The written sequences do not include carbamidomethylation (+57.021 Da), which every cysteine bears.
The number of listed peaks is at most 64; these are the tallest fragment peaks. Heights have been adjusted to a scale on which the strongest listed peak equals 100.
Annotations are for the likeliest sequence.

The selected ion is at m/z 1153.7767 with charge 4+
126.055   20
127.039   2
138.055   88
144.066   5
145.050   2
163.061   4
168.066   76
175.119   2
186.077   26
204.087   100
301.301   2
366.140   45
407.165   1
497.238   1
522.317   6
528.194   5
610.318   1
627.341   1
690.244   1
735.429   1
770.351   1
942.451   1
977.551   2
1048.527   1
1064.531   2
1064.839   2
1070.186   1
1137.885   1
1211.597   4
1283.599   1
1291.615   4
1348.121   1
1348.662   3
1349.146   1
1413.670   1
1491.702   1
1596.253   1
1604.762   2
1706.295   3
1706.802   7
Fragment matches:
204.087: ox HexNAc
138.055: ox HexNAc fragment
168.066: ox HexNAc-2H2O
366.140: ox HexHexNAc
186.077: ox HexNAc-H2O
1706.802: Y1²⁺ M+1
522.317: y4
528.194: ox Hex2HexNAc
144.066: ox HexNAc fragment
1291.615: y22²⁺
1211.597: y21²⁺
1706.295: Y1²⁺
1604.762: Y0²⁺
175.119: y1
977.551: y8
942.451: y16²⁺
497.238: b5-NH3
1137.885: Y1³⁺
1070.186: Y0³⁺
627.341: b6
610.318: b6-NH3
1048.527: y18²⁺
770.351: b7-NH3
735.429: y6
Best candidate: INGTQICPNDLVAFHDFSSDLENVPHLR carrying about 1404 Da of N-glycan of unsettled composition - 90%
Measured neutral mass: 4611.078 Da

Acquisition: Organism of origin: Homo sapiens. Sample details: material: articular cartilage; clinical group: normal (Collins grade 0-1); treatment: no treatment; time: 21 days culture; medium: low-glucose phenol red-free DMEM. The digesting enzyme was trypsin. Precursors were fragmented using HCD; instrument: Q Exactive HF-X.